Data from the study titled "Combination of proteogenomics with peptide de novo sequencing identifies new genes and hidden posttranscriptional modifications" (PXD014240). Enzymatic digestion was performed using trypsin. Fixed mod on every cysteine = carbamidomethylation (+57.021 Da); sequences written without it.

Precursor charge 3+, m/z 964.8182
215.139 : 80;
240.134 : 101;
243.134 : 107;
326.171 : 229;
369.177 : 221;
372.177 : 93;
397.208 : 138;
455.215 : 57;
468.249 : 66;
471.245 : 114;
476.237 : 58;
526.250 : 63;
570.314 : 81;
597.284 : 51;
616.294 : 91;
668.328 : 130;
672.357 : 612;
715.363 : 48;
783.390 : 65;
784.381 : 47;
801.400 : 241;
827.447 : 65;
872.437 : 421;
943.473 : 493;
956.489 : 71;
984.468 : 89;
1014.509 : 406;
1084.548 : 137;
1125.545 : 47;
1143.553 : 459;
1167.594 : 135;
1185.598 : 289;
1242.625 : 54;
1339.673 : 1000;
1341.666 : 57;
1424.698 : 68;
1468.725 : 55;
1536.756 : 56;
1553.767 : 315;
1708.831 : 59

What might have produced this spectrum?
LEEVVKEEQTPAAEPVEAAAEPVEEAK
Confidence: 99%

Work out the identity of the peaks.
a2 215.14
PAA internal 240.13
b2 243.13
EPV internal 326.17
PAAE internal 369.18
b3 372.18
AEPV internal 397.21
EPVE internal 455.22
PVEAA internal 468.25
b4 471.25
y4 476.24
PVEEA internal 526.25
b5 570.31
y6 672.36
y7-H2O 783.39
y7-NH3 784.38
y7 801.40
b7 827.45
y8 872.44
y9 943.47
b8 956.49
y10 1014.51
b9 1084.55
y11-H2O 1125.55
y11 1143.55
b10-H2O 1167.59
b10 1185.60
y12 1242.63
y13 1339.67
y14 1468.73
b14-NH3 1536.76
b14 1553.77

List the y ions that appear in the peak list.
y4, y6, y7, y8, y9, y10, y11, y12, y13 and y14.

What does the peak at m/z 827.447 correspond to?
What appears at m/z 827.447 is b7, namely the first 7 residues (LEEVVKE), charge 1+.